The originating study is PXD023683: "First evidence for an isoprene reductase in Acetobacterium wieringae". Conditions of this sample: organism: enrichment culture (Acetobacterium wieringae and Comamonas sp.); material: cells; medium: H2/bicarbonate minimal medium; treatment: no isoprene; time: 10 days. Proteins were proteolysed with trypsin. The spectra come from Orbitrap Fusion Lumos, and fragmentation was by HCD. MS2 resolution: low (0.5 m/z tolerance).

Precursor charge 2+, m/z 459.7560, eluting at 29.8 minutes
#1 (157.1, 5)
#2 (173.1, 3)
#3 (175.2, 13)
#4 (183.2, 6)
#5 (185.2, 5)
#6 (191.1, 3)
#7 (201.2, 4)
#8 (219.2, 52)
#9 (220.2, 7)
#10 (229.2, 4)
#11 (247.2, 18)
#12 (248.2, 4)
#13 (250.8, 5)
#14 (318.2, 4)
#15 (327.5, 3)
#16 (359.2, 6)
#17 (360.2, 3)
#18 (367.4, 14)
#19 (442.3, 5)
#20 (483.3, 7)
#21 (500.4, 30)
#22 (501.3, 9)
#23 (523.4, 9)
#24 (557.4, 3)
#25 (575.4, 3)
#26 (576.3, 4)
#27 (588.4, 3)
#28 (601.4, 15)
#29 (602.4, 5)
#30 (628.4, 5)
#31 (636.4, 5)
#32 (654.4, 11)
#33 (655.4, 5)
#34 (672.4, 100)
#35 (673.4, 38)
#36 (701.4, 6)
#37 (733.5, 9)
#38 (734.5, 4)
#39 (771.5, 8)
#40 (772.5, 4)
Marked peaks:
- y1, 175.2
- y4, 500.4
- y4(2+), 250.8
- y5, 601.4
- y6, 672.4
- y7, 771.5
- b2, 247.2
- b3, 318.2
- y1-H2O, 157.1
- y4-NH3, 483.3
- y6-H2O, 654.4
- b2-H2O, 229.2
- a2, 219.2
- y4 13C, 501.3
- y5 13C, 602.4
- y6 13C, 673.4
- y7 13C, 772.5
Match: FVATPLDR
Reliability: 0.99
Formula: C42H67N11O12
Precursor mass error: +0.4 ppm
Intensity explained: 73%
Bond coverage: 5 of 7
Observed mass: 917.497 Da